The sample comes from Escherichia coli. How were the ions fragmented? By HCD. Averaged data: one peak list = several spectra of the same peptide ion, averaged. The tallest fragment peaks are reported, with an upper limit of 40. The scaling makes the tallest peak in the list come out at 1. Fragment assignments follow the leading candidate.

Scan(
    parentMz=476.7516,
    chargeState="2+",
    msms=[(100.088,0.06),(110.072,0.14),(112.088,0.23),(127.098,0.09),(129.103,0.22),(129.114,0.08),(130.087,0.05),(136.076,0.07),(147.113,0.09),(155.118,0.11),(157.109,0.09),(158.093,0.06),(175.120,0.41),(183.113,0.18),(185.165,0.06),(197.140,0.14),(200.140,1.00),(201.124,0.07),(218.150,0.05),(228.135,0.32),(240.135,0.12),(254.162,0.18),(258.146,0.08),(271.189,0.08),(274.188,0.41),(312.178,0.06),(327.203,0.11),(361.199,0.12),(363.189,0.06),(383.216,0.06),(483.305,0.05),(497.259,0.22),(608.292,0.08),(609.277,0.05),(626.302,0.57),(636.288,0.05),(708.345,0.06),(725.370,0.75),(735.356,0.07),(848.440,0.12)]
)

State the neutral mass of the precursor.
Evaluating 2 × (m/z − 1.00728) gives 951.489 Da.

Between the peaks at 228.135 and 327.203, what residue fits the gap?
Taking the difference yields 99.068, in agreement with valine (V), residue mass 99.068.

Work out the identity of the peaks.
175.120 -> y1, 312.178 -> y2, 383.216 -> y3, 497.259 -> y4, 626.302 -> y5, 725.370 -> y6, 363.189 -> y6^2, 228.135 -> b2, 327.203 -> b3, 157.109 -> y1-H2O, 158.093 -> y1-NH3, 608.292 -> y5-H2O, 609.277 -> y5-NH3, 708.345 -> y6-NH3, 200.140 -> a2, 110.072 -> imm H, 112.088 -> imm R-NH3, 129.114 -> imm R

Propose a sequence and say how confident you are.
NLVENAHR
Certainty: firm, 99%

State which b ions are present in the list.
b2 and b3.

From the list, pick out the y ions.
y1, y2, y3, y4, y5 and y6.

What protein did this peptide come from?
Sensor protein BasS (basS, P30844), residues 260 to 267.

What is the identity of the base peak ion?
At m/z 200.140: a2, corresponding to the first 2 residues (NL), charge 1+, minus CO.